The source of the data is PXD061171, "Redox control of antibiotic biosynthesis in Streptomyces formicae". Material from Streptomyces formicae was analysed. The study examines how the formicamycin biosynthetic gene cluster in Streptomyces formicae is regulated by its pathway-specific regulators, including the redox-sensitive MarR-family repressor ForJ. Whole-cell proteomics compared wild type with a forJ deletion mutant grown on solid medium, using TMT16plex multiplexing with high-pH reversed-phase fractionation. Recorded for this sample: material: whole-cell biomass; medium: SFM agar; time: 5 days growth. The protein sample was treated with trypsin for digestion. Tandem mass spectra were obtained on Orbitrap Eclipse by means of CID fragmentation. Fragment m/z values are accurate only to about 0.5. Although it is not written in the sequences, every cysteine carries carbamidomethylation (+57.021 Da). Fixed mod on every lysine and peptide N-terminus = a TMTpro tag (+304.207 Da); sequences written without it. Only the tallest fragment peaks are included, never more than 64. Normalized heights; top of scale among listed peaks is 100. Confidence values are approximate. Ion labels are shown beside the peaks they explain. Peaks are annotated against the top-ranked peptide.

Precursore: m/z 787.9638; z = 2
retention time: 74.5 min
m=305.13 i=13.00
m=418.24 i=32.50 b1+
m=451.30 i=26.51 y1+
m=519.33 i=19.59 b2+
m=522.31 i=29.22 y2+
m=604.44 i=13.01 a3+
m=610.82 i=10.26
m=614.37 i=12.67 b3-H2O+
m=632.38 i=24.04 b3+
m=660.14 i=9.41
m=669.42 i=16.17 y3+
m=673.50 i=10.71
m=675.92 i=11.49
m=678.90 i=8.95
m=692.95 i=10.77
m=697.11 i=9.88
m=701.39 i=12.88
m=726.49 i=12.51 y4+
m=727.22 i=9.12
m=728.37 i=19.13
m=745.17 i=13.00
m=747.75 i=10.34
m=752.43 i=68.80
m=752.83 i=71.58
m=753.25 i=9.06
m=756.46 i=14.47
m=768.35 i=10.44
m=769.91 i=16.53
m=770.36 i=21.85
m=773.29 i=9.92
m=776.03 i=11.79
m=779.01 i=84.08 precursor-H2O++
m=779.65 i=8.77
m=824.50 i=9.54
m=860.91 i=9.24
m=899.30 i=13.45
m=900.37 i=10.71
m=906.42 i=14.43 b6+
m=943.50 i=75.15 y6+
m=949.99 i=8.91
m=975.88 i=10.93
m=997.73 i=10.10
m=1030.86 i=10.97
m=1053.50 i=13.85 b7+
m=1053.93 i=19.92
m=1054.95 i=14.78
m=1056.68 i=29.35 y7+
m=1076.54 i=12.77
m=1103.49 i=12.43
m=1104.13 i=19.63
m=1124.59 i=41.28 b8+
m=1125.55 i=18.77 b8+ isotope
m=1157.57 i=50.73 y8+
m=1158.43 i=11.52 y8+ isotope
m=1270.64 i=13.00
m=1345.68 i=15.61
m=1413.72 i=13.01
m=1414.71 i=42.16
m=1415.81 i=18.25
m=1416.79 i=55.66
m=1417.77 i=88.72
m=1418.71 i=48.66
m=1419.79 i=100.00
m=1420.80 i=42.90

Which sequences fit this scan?
LTICGGFAK [0.99]

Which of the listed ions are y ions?
y1, y2, y3, y4, y6, y7 and y8.

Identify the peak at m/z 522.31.
m/z 522.31 is due to y2+, that is, the last 2 residues (AK), charge 1+.